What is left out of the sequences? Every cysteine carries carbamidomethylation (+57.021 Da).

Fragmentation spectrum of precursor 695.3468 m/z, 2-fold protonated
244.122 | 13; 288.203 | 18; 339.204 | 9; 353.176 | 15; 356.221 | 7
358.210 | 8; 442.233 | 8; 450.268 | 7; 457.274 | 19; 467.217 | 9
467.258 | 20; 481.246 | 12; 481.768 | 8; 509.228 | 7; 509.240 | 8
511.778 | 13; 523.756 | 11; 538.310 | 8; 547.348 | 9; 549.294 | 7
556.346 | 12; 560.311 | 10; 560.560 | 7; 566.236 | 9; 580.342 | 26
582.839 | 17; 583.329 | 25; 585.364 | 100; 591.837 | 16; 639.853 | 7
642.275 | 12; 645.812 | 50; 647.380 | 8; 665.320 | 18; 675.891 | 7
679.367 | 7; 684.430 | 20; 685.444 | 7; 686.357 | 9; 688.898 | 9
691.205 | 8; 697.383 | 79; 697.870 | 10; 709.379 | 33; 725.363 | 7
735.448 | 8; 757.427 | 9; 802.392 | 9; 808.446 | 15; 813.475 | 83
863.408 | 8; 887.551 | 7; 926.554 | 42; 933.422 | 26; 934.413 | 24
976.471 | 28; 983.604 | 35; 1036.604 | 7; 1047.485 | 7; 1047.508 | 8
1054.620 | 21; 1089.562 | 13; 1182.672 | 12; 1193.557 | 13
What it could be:
#1 VPFLMHDFDLR, high
Modifications: none
Mass error: -8.7 ppm
Cleavages seen: 7 of 10
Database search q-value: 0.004
Labelled peaks: y(2) (288.203); b(4) (457.274); y(7)^2 (467.217); y(8)^2 (523.756); y(10)^2 (645.812); y(5) (665.320); parent-18^2 (686.357); y(6) (802.392); y(7) (933.422); y(9) (1193.557)

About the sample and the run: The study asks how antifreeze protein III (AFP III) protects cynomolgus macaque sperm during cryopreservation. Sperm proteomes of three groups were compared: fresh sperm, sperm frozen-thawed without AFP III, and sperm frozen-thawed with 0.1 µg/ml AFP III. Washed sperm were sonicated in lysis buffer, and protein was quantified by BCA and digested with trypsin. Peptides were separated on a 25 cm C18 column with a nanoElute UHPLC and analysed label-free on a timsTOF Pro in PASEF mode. Conditions of this sample: organism: Macaca fascicularis; material: sperm. enzyme=trypsin. Instrument: timsTOF Pro.